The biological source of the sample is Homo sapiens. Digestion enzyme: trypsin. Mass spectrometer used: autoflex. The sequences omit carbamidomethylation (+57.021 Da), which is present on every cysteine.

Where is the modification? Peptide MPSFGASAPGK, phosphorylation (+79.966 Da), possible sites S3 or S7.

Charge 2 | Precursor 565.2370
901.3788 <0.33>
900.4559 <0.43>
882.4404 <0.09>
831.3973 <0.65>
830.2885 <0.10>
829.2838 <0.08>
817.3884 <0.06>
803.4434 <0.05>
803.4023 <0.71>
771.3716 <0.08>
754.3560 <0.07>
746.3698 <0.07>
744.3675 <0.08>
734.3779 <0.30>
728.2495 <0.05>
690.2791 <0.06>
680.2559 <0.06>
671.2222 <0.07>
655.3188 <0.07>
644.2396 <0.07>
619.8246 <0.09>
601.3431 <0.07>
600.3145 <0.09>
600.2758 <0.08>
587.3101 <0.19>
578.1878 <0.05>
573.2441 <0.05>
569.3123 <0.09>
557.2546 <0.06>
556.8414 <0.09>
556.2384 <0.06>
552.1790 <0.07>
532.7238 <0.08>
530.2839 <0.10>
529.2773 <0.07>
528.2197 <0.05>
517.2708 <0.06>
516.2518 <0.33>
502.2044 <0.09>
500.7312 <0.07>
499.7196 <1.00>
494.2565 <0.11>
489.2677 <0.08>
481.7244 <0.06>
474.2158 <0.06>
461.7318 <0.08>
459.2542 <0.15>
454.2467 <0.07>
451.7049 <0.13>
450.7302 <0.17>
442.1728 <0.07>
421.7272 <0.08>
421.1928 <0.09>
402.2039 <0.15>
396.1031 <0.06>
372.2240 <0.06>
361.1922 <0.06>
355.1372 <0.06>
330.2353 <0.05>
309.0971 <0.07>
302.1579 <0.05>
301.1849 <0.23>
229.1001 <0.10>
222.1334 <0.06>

Modification site S3, peptide MPS[+79.9663]FGASAPGK. Placement on S3 fits y5+ at 459.2542, y7+ at 587.3101 and y8+ at 734.3779; placement on S7 does not.

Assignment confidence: 0.99
Peak labels:
301.1849 → y3+
372.2240 → y4+
459.2542 → y5+
530.2839 → y6+
587.3101 → y7+
734.3779 → y8+
901.3788 → y9+
499.7196 → y10++
229.1001 → b2+
396.1031 → b3+
671.2222 → b6+
829.2838 → b8+
803.4023 → y9-H3PO4+
402.2039 → y9-H3PO4++
900.4559 → y10-H3PO4+
450.7302 → y10-H3PO4++
502.2044 → b5-H3PO4+
573.2441 → b6-H3PO4+
516.2518 → p-H3PO4++
556.2384 → p-H2O++